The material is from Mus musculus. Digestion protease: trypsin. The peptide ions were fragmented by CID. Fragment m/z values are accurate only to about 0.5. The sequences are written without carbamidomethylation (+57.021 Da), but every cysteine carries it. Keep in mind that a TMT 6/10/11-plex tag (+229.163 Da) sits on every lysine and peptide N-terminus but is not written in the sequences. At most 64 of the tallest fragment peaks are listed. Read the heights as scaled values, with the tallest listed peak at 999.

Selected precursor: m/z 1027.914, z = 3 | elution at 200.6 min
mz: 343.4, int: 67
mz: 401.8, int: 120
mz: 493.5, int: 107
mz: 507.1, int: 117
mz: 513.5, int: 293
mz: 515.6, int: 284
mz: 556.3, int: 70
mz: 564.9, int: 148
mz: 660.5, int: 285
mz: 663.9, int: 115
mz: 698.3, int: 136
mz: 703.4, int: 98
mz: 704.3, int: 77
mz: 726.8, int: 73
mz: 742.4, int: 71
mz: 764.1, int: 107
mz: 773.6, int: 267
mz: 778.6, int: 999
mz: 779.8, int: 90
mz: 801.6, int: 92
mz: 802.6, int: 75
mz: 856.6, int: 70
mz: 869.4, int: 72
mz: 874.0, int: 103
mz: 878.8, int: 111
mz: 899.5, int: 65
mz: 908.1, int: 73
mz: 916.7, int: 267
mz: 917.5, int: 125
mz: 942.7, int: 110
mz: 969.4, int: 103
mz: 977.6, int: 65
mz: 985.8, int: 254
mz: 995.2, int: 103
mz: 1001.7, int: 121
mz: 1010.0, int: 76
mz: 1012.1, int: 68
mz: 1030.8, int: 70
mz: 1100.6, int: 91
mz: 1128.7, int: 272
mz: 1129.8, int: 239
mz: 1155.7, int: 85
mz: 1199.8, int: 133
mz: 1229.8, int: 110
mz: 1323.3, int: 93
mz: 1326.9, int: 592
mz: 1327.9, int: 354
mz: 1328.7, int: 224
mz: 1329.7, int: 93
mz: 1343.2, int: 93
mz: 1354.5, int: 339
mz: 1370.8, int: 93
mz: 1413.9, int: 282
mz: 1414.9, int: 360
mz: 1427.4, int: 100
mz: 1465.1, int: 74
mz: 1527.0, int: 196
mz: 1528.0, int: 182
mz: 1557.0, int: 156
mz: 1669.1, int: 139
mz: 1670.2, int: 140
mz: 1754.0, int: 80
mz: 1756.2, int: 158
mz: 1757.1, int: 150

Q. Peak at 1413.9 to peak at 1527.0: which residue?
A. Observed difference: 113.1. Matching residue: leucine or isoleucine (L/I). Residue mass: 113.1.

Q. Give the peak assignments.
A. 513.5 [y2], 660.5 [y3], 773.6 [y4], 985.8 [y6], 493.5 [y6^2+], 1229.8 [y8], 1326.9 [y9], 663.9 [y9^2+], 1413.9 [y10], 1527.0 [y11], 764.1 [y11^2+], 1754.0 [y13], 977.6 [y15^2+], 343.4 [b1], 703.4 [b5], 401.8 [b6^2+], 916.7 [b7], 515.6 [b8^2+], 1128.7 [b9], 564.9 [b9^2+], 1199.8 [b10], 778.6 [b13^2+], 1669.1 [b14], 1756.2 [b15], 878.8 [b15^2+], 899.5 [b7-NH3], 1414.9 [a12], 917.5 [b7 M+1], 1129.8 [b9 M+1], 1327.9 [y9 M+1], 1528.0 [y11 M+1], 1670.2 [b14 M+1], 1757.1 [b15 M+1]

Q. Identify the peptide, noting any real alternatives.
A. LTGSDVNLVAENLLSPEDIVLFHK [99%]

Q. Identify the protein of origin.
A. Low-density lipoprotein receptor (Ldlr, P35951), residues 634 to 657.

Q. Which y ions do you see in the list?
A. y2, y3, y4, y6, y8, y9, y10, y11, y13 and y15.

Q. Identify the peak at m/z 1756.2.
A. Ion: b15. m/z: 1756.2. Corresponds to the first 15 residues (LTGSDVNLVAENLLS), charge 1+.

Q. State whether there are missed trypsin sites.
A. It has none.